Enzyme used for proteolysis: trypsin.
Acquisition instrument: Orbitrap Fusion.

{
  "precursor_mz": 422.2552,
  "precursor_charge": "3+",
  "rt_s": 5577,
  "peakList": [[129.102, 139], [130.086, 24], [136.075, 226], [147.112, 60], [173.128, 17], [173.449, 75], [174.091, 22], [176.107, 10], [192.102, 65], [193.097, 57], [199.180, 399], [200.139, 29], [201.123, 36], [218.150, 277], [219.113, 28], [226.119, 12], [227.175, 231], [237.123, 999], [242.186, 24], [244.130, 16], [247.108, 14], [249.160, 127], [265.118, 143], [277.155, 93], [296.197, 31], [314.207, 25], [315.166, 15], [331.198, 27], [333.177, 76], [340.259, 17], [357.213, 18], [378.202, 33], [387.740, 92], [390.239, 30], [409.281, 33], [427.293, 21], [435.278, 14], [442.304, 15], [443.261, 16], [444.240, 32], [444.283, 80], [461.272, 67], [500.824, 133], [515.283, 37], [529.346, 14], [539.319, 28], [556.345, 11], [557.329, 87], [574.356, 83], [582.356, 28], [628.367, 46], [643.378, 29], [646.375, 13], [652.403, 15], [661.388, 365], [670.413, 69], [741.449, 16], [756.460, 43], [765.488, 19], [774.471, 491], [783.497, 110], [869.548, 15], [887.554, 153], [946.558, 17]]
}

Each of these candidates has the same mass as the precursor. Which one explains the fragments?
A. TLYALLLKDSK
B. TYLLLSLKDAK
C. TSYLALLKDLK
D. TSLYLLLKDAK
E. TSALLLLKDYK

It's B: TYLLLSLKDAK. Match counts for b and y ions: 5 for A, 15 for B, 2 for C, 6 for D and 4 for E.

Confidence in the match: confident
Annotation:
147.112,y1 +K
218.150,y2 +A
333.177,y3 +D
461.272,y4 +K
574.356,y5 +L
661.388,y6 +S
331.198,y6(2+)
774.471,y7 +L
387.740,y7(2+)
887.554,y8 +L
444.283,y8(2+)
500.824,y9(2+) +L
582.356,y10(2+) +Y
265.118,b2 +TY
378.202,b3 +L
129.102,y1-18
130.086,y1-17
200.139,y2-18
201.123,y2-17
315.166,y3-18
443.261,y4-18
556.345,y5-18
557.329,y5-17
643.378,y6-18
756.460,y7-18
869.548,y8-18
435.278,y8-18(2+)
247.108,b2-18
237.123,a2
199.180,internal LL-28
227.175,internal LL
242.186,internal LK
244.130,internal KD
249.160,internal YL-28
277.155,internal YL
296.197,internal LLS-18
314.207,internal LLS
340.259,internal LLL
357.213,internal LKD
390.239,internal YLL
427.293,internal LLLS
442.304,internal LSLK
136.075,immonium Y